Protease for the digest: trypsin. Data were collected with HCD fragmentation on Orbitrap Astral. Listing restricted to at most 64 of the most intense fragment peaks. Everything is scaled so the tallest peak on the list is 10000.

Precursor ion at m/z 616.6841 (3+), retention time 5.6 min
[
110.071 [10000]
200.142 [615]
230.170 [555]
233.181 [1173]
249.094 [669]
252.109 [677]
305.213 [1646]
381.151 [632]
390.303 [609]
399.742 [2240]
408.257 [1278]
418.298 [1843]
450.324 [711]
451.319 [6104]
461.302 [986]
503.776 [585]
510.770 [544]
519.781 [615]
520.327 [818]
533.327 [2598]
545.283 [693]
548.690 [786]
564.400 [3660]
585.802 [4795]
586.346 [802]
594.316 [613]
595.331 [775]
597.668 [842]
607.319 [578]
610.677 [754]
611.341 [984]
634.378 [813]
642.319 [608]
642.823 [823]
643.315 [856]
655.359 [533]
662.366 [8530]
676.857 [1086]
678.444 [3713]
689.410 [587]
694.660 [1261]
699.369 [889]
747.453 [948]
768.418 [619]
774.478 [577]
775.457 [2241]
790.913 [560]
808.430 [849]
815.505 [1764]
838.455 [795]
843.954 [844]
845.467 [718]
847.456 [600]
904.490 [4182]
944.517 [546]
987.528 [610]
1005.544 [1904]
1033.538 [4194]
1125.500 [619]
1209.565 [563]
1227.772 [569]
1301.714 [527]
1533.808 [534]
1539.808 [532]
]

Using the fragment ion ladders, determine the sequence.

Precursor: m/z 616.6841; charge: 3+; neutral mass: 1847.030 Da.

Series: y; read from: C-terminus; start: water plus a proton (19.018):
y1 451.319: +432.301 = K(+304.21)
y2 564.400: +113.081 = L/I
y3 678.444: +114.044 = N
y4 815.505: +137.061 = H
Beyond the last y ion, up to the whole peptide (MH+): 1032.53 = an open gap

b ions: N-terminus first, starting mass one proton (1.007):
b1 418.298: +417.291 = L/I with the terminal +304.21
b2 533.327: +115.029 = D
b3 662.366: +129.039 = E
b4 775.457: +113.091 = L/I
b5 904.490: +129.033 = E
b6 1033.538: +129.048 = E

Result: (+304.21)-LDEIEEHNIK(+304.21), 1847.029 Da (calculated). The steps do not tell L from I, so the letters chosen there are not shown by the ladders.

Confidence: 99%
Peak annotations:
ion	m/z
Imm-H	110.071
internal HN	252.109
whole tag	305.213
internal EHN	381.151
a1	390.303
y4-17^2+	399.742
y4^2+	408.257
b1	418.298
y1	451.319
b2	533.327
y2	564.400
b7^2+	585.802
parent-18^3+	610.677
a3	634.378
b8^2+	642.823
b3	662.366
y3	678.444
b9^2+	699.369
a4	747.453
b4	775.457
y4	815.505
b5	904.490
a6	1005.544
b6	1033.538